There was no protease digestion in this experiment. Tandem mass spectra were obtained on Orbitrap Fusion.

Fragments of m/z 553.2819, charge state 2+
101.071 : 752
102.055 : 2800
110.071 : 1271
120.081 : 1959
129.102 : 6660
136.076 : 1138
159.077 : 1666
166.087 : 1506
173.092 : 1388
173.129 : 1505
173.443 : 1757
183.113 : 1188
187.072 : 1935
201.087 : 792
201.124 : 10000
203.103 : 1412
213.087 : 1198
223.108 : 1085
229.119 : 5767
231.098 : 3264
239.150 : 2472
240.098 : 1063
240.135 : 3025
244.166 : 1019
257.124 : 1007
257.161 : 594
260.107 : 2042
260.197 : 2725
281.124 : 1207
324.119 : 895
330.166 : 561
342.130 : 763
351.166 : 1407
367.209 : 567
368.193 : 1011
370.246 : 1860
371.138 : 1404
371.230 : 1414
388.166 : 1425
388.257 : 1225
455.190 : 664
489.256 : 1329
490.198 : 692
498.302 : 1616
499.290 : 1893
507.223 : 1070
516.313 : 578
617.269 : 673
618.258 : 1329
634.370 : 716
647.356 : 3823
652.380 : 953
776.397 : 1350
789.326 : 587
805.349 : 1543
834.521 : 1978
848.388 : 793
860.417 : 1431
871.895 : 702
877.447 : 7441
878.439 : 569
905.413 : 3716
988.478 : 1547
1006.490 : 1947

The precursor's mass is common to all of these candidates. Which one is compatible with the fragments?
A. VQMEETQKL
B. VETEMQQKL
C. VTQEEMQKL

Candidate B, VETEMQQKL. The b and y ion matches total 5 for A, 9 for B and 4 for C.

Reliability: confident, 99%
Labelled peaks: 101.071 Q immonium, 102.055 E immonium, 201.124 a2, 229.119 b2, 260.197 y2, 330.166 b3, 370.246 y3-H2O, 371.230 y3-NH3, 388.166 internal MQQ, 388.257 y3, 490.198 internal TEMQ, 498.302 y4-H2O, 499.290 y4-NH3, 516.313 y4, 647.356 y5, 776.397 y6, 860.417 y7-NH3, 877.447 y7, 988.478 y8-H2O, 1006.490 y8